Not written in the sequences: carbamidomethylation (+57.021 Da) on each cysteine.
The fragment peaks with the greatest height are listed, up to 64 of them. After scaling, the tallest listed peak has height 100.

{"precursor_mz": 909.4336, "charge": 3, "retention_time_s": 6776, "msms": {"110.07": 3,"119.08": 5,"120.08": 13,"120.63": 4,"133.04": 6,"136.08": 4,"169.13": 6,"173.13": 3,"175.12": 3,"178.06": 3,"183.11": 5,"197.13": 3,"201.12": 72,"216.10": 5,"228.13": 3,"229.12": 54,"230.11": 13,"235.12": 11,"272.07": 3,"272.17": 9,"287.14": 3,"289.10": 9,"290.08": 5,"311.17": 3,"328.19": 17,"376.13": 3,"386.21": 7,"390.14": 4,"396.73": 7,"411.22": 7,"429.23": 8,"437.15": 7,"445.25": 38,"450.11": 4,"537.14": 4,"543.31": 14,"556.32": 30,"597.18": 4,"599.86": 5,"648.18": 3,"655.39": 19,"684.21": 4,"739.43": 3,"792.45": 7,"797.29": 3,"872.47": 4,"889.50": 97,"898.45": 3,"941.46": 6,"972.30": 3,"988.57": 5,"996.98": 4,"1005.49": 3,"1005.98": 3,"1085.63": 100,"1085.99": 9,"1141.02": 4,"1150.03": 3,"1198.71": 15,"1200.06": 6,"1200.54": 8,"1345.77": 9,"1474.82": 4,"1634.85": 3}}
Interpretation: DIVTQCQSCCEFLPVPHVGINPR
Match probability: 0.99
Mods: only the fixed ones
Molecular formula: C116H184N34O36S3
Intensity explained: 92%
Cleavages seen: 18 of 22
Measured neutral mass: 2725.279 Da
Order taken from the database: D1-I2, Q5-C6, S8-C9, G19-I20
Annotation: [(1085.63, "y10"), (889.50, "y8"), (201.12, "a2"), (229.12, "b2"), (445.25, "y8^2"), (556.32, "y5"), (655.39, "y6"), (328.19, "b3"), (1198.71, "y11"), (543.31, "y10^2"), (120.08, "imm. F"), (230.11, "internal TQ"), (235.12, "internal PH"), (1085.99, "b18^2"), (289.10, "internal QC"), (272.17, "y2"), (1345.77, "y12"), (429.23, "b4"), (396.73, "y7^2"), (792.45, "y7"), (437.15, "internal CEF"), (386.21, "y3"), (411.22, "b4-18"), (1200.06, "y20^2"), (133.04, "imm. C(cam)"), (169.13, "internal PV-28"), (941.46, "y16^2"), (988.57, "y9"), (216.10, "internal QS"), (290.08, "internal CE"), (599.86, "y11^2"), (1141.02, "y19-17^2"), (390.14, "internal TQC"), (597.18, "internal CCEF"), (537.14, "internal SCCE"), (996.98, "y17-17^2"), (450.11, "internal CCE"), (872.47, "y8-17"), (1474.82, "y13"), (376.13, "internal CQS"), (228.13, "internal IN"), (1005.49, "y17^2"), (197.13, "internal PV"), (272.07, "internal CE-18"), (175.12, "y1"), (1634.85, "y14"), (110.07, "imm. H")]

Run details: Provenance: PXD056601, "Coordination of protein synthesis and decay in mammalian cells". In terms of species, the sample is from Mus musculus. The digest was prepared with trypsin. The measurements used Orbitrap Exploris 480 as the mass spectrometer and HCD for fragmentation.